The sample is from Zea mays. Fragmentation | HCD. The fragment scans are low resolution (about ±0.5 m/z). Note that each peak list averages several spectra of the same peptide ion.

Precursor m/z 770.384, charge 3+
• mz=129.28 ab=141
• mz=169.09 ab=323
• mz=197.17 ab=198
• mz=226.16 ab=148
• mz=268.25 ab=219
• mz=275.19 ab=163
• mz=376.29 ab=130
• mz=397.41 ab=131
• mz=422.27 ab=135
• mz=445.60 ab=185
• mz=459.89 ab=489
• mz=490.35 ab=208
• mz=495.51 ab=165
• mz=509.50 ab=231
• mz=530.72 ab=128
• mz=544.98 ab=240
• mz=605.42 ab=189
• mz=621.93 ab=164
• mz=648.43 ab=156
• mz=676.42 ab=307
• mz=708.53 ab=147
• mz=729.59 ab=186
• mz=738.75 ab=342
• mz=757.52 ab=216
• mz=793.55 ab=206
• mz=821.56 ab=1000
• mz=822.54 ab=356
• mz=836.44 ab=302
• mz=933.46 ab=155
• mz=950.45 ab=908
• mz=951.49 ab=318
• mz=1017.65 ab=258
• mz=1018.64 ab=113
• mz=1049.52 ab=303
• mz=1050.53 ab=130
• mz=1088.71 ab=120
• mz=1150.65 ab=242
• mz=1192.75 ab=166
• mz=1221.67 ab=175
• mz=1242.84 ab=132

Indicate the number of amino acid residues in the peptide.
Length: 22 residues.

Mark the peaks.
821.56 -> b7; 950.45 -> y9; 459.89 -> b8^2+; 822.54 -> b7 iso1; 951.49 -> y9 iso1; 676.42 -> y7; 1049.52 -> y10; 836.44 -> y8; 1017.65 -> b9; 1150.65 -> y11; 544.98 -> b10^2+; 509.50 -> b9^2+; 490.35 -> y5; 793.55 -> a7; 605.42 -> y6; 1221.67 -> y12; 621.93 -> b12-H2O^2+; 275.19 -> y3; 933.46 -> y9-NH3; 226.16 -> b3^2+; 708.53 -> b6; 129.28 -> y1-H2O or y3-H2O^2+; 1242.84 -> b12-H2O; 1050.53 -> y10 iso1; 376.29 -> y4; 1088.71 -> b10; 1018.64 -> b9 iso1

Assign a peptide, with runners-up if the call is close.
FRM[Oxidation]SLGLPVAATVNC[Carbamidomethyl]ADNTGAK
Match confidence: high
Lower-ranked matches: none found

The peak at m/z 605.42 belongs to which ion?
The signal at m/z 605.42 corresponds to y6, namely the last 6 residues (DNTGAK), charge 1+.

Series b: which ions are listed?
b3, b6, b7, b8, b9 and b10.

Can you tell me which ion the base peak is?
m/z 821.56: b7, the first 7 residues (FRMSLGL), charge 1+.